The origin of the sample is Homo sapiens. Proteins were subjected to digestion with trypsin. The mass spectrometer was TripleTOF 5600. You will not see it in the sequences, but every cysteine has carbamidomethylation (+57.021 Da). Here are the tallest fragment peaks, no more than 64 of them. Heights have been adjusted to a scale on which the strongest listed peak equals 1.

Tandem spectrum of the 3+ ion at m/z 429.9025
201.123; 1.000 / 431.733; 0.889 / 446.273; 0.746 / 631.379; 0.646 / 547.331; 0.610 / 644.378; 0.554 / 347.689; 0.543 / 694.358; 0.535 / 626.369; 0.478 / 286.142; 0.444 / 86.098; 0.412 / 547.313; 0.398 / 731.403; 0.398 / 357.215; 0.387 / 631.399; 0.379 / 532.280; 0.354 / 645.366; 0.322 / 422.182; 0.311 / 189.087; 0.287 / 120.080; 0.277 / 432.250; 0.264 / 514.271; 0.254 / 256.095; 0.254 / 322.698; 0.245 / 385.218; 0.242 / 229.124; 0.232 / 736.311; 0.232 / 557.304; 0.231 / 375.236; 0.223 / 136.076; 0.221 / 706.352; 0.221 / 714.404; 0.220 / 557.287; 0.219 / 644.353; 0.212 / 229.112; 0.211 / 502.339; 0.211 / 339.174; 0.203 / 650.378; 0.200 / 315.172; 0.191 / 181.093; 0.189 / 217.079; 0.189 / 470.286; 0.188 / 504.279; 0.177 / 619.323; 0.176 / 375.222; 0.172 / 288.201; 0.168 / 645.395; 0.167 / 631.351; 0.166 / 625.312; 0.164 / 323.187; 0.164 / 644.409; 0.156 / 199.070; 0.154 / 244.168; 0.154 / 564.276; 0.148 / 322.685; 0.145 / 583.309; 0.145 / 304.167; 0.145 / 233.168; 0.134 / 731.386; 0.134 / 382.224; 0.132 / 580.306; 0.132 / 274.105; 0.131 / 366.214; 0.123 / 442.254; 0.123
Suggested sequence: DTGLGLSPTASLR (99%)
Modified residues: none
Formula: C54H94N16O20
Share of listed intensity explained: 27%
Bond coverage: 8 of 12
Order taken from the database: D1-T2, L4-L6, L12-R13
Peaks accounted for: {"y2+": 288.201, "y3+": 375.236, "y4+": 446.273, "y5+": 547.313, "y6+": 644.378, "y6++": 322.685, "y7+": 731.403, "b2+": 217.079, "b3+": 274.105, "b6+": 557.287, "y6-H2O+": 626.369, "y9-H2O++": 442.254, "b2-H2O+": 199.070, "b3-H2O+": 256.095, "a2+": 189.087, "imm L/I": 86.098}